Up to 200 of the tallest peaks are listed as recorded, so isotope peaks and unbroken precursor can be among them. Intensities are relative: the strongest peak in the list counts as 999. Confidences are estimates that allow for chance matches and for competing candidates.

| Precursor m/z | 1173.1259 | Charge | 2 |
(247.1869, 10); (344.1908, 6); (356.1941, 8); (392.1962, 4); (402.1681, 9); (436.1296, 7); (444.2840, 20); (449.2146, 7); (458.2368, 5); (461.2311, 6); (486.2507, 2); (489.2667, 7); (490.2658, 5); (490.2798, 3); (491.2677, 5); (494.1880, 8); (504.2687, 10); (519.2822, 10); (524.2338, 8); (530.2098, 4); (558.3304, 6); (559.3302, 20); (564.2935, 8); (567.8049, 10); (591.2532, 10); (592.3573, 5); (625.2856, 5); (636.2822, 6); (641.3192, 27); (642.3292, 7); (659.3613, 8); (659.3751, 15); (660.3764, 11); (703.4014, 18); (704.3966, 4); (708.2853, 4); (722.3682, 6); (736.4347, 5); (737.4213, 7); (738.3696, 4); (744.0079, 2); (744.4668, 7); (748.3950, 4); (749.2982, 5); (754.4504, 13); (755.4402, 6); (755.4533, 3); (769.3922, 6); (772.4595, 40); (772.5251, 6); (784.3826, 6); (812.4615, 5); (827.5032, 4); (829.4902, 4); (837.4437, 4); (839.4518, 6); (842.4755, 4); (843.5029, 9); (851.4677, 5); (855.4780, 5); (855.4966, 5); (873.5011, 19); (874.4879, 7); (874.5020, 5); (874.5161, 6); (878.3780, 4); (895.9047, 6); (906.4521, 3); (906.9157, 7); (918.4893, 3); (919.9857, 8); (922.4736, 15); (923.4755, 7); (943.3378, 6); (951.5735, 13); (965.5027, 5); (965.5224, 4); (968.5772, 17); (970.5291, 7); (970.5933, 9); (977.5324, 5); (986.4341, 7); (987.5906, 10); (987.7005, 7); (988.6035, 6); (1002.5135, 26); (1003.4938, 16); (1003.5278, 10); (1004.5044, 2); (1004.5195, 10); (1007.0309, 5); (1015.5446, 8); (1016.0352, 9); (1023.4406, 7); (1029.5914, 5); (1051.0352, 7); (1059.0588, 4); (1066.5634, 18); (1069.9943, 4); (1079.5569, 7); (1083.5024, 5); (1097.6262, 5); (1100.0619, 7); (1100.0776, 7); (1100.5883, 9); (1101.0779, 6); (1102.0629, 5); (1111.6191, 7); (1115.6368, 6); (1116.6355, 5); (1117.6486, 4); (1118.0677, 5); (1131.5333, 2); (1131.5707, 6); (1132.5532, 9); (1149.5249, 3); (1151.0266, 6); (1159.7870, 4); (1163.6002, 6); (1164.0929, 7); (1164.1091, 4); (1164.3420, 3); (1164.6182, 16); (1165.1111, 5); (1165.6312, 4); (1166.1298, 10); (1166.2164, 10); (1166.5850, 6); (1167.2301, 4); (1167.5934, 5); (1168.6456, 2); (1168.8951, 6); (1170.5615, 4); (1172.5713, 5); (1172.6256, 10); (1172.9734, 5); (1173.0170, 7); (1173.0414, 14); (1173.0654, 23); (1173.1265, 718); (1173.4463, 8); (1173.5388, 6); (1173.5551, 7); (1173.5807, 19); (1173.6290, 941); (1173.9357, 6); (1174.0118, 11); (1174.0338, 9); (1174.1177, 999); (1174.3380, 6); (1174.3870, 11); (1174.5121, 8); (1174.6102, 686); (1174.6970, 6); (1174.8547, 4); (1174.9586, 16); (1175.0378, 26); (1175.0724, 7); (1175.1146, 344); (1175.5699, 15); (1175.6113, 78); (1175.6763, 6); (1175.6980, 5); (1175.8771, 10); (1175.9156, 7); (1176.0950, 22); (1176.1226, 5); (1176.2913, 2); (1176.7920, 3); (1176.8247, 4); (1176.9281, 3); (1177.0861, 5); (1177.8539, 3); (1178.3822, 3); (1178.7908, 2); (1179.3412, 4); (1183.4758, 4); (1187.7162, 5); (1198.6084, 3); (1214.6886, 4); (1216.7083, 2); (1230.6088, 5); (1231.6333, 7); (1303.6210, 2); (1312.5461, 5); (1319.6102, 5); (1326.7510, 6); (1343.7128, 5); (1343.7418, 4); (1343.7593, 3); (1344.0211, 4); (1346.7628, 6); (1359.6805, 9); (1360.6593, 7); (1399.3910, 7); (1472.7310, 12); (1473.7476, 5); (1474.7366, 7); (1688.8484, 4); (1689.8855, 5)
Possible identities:
1. TLTGK[Carbamidomethyl]TITLEVEPSDTIENVK	likely, 70%
2. another sequence or form	unlikely, 30%
Observed mass: 2344.237 Da
Peak annotations: 1173.1265 [p++], 772.4595 [b7], 1002.5135 [y9], 873.5011 [b8], 703.4014 [y6], 968.5772 [b9-H2O], 1164.6182 [p-NH3++], 659.3751 [b6], 754.4504 [b7-H2O], 1472.7310 [y13], 660.3764 [b6 M+1], 1359.6805 [y12], 1100.5883 [b20++ M+1], 919.9857 [b17-H2O++], 1015.5446 [y18++], 489.2667 [y4], 744.4668 [a7], 1100.0776 [b20++], 1115.6368 [b10], 1131.5707 [y10], 558.3304 [b5], 755.4402 [b7-NH3], 855.4966 [b8-H2O], 1007.0309 [y18-NH3++], 1165.1111 [p-NH3++ M+1], 1097.6262 [b10-H2O], 1116.6355 [b10 M+1], 1230.6088 [y11], 874.5020 [b8 M+1], 490.2658 [y4 M+1], 1117.6486 [b10 M+2], 1214.6886 [b11], 1343.7418 [b12], 755.4533 [b7-H2O M+1]

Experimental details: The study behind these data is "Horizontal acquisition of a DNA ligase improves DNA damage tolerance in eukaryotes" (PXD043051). Sample from Adineta vaga. Conditions of this sample: material: whole animal soluble protein extract. The peptides result from digestion with trypsin. Spectrometer: timsTOF Pro.